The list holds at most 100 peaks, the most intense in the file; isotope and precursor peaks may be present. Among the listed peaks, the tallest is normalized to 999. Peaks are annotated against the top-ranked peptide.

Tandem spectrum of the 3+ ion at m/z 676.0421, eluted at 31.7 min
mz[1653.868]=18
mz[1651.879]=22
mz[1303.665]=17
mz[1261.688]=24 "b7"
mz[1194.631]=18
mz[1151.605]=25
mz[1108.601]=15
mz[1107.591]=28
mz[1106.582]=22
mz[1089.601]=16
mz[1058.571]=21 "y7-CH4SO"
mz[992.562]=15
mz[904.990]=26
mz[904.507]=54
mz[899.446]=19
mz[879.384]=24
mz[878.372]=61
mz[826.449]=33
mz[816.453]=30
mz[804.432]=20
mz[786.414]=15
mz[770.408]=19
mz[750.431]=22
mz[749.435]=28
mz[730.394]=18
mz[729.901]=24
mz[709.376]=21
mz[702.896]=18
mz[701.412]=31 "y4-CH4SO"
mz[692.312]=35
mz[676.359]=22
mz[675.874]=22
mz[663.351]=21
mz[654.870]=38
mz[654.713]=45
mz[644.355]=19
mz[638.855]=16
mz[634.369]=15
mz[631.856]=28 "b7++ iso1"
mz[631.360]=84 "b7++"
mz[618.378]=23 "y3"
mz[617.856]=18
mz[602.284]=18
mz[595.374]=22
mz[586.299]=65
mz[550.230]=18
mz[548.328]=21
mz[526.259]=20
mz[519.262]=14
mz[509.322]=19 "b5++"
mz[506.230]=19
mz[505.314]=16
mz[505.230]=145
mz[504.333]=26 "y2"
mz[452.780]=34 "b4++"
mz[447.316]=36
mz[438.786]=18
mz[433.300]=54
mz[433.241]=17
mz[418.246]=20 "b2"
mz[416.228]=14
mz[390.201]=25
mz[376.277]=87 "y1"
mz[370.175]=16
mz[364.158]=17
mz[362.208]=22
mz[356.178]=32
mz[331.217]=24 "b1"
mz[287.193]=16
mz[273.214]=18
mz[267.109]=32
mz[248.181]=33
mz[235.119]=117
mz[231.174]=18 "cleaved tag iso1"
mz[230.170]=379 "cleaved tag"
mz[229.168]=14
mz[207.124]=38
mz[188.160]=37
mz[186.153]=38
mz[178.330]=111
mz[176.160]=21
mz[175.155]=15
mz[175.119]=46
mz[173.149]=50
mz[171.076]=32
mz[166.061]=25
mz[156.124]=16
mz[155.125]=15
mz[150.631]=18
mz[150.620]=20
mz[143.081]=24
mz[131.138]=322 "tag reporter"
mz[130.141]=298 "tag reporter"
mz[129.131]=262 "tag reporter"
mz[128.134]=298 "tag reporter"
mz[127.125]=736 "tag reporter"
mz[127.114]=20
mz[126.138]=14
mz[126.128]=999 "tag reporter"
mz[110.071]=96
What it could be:
1. (+229.16)-TSK(+229.16)ELEDM(+15.99)NQK(+229.16) 0.90
Modified residues: a TMT 6/10/11-plex tag on the N-terminus, a TMT 6/10/11-plex tag on K3, oxidation on M8 and a TMT 6/10/11-plex tag on K11
Monoisotopic mass: 2025.1021 Da
Precursor mass error: +1.2 ppm
Explained intensity: 61%
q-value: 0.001

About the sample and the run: The sample was sourced from Homo sapiens. Recorded for this sample: material: lower extremity artery. The digest was prepared with trypsin. Mass spectrometer: TripleTOF 5600. Fragmentation method: HCD.